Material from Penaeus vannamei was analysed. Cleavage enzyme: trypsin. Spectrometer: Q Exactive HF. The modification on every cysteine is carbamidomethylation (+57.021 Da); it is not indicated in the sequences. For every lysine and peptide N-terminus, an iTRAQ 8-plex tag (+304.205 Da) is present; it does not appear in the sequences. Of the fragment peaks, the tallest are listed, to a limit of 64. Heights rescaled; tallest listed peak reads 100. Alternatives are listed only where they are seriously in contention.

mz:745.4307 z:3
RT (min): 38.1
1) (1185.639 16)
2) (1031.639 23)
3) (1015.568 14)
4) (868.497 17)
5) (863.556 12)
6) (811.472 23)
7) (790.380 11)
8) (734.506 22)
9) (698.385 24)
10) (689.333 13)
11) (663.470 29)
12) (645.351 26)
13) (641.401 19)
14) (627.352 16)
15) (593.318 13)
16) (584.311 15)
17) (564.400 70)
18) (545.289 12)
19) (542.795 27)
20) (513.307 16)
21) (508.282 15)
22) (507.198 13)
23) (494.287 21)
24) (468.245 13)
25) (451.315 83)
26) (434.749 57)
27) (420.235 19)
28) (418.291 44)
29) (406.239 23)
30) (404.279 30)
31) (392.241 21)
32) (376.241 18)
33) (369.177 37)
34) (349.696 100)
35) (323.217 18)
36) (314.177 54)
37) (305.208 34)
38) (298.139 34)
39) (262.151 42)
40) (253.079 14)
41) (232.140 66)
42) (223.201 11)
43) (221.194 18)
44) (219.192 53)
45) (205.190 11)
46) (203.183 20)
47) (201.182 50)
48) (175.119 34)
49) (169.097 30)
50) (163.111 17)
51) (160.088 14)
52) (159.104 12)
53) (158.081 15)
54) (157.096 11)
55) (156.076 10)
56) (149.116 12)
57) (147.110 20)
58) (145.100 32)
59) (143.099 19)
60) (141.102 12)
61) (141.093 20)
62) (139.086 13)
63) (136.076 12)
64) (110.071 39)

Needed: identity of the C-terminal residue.
K, lysine.

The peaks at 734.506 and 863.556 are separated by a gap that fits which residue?
Observed 129.050, residue mass 129.043, matched to glutamate (E).

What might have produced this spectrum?
AHNAIGFSTPAEAVIK
ID confidence: very high, 99%
Close rivals: n/a

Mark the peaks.
y1 = 451.315; y2 = 564.400; y3 = 663.470; y4 = 734.506; y5 = 863.556; y7 = 1031.639; b2 = 513.307; b3 = 627.352; b3^2 = 314.177; b4 = 698.385; b4^2 = 349.696; b5 = 811.472; b5^2 = 406.239; b6 = 868.497; b6^2 = 434.749; b7 = 1015.568; b7^2 = 508.282; b8-H2O^2 = 542.795; b9-H2O = 1185.639; b9-H2O^2 = 593.318; internal PA-CO = 141.102; internal PA = 169.097; internal PAE = 298.139; internal PAEA = 369.177; internal PAEAV = 468.245; imm(H) = 110.071